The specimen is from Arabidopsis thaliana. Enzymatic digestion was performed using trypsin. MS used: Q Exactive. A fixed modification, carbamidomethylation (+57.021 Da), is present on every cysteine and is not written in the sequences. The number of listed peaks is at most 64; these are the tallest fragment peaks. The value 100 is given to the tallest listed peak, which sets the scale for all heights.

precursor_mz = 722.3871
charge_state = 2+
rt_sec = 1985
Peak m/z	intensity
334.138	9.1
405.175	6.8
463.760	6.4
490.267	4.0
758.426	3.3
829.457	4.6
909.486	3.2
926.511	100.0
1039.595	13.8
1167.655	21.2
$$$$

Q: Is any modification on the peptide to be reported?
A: No, there is none to report.

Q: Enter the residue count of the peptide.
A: Length: 13 residues.

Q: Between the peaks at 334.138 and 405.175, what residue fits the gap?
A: The step is 71.037; alanine (A) has residue mass 71.037 and matches it.

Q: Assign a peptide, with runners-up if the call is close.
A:
1. FEGALPANQLVER: near certain

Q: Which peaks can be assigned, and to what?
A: 758.426 = y6, 829.457 = y7, 926.511 = y8, 463.760 = y8^2+, 1039.595 = y9, 1167.655 = y11, 334.138 = b3, 405.175 = b4, 909.486 = y8-NH3

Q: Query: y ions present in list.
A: y6, y7, y8, y9 and y11.

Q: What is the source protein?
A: Thioredoxin Y2, chloroplastic (At1g43560, Q8L7S9), residues 146 to 158 (shared; other genes: 2).